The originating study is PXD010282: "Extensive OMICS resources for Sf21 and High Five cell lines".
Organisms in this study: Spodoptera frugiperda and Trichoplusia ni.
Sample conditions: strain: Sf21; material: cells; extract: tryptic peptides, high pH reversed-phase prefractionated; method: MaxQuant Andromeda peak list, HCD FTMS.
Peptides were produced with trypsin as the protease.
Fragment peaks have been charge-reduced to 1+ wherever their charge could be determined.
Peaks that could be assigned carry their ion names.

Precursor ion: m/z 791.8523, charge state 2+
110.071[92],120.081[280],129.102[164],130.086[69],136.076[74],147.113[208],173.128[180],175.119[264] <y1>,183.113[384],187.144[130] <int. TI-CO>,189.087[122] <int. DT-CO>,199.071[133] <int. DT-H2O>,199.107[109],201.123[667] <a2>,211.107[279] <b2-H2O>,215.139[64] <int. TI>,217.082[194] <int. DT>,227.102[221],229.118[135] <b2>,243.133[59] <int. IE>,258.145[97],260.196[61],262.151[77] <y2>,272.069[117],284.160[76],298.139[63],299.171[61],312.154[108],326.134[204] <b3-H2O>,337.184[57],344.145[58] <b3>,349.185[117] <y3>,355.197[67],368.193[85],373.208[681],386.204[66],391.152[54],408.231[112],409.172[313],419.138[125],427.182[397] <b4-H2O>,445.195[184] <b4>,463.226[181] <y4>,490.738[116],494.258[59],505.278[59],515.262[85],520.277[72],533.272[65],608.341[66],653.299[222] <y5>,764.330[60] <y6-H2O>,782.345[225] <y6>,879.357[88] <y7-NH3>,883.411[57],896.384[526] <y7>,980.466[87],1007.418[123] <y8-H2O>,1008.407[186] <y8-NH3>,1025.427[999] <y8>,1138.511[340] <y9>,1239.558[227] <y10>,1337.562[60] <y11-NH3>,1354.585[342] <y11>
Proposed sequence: EVDTIENEW[+3.9949]NSSR, 0.90
Modifications: oxidation to kynurenine on W9
Chemical formula: C64H99N19O28
Precursor error: -0.4 ppm
Explained intensity: 59%
Bonds covered: 11 of 12
Residues the ladder does not order: E1-V2